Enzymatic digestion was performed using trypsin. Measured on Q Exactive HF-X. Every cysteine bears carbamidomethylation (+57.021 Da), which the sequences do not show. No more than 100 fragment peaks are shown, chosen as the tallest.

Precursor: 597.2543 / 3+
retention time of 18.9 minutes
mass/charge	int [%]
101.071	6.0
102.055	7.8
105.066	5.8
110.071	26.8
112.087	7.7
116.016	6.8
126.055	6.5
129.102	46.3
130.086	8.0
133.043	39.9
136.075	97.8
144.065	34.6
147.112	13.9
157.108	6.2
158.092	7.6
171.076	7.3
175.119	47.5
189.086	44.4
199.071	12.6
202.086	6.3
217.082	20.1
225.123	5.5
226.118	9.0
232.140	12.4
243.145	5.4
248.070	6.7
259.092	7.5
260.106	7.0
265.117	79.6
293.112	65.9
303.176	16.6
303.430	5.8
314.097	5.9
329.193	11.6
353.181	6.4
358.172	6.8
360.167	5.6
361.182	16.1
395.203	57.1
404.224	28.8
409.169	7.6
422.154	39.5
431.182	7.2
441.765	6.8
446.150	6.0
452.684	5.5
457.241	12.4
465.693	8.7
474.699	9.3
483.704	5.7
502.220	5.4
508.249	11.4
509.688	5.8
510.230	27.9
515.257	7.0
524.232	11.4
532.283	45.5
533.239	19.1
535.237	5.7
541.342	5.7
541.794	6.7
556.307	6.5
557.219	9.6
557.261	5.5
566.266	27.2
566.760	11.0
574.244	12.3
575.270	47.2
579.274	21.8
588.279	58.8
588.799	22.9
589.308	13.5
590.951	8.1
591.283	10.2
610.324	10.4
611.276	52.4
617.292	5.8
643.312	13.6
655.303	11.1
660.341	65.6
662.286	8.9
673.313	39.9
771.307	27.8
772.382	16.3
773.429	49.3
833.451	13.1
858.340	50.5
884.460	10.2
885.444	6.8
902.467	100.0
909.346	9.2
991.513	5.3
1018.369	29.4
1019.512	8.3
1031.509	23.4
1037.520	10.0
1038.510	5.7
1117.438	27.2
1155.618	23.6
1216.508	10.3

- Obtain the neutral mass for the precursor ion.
  From (m/z − 1.00728) × 3 we get 1788.741 Da.

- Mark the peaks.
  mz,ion
175.119,y1
395.203,y3
510.230,y4
611.276,y5
771.307,y6
858.340,y7
1018.369,y8
509.688,y8++
1117.438,y9
1216.508,y10
217.082,b2
446.150,b4
574.244,b5
673.313,b6
772.382,b7
157.108,y1-H2O
158.092,y1-NH3
199.071,b2-H2O
314.097,b3-H2O
557.219,b5-NH3
655.303,b6-H2O
189.086,a2
358.172,DNK internal
457.241,DNKV internal
112.087,imm R-NH3
133.043,imm C(cam)
136.075,imm Y

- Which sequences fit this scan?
  DTDNKVVCSCTDGYR (prob. 99%)
Likely co-fragmented peptide: RATVIYEGER/2 at m/z 597.32, with b3 329.193, y3 361.182, b5 541.342, b7 833.451, b9 1019.512, y9 1037.520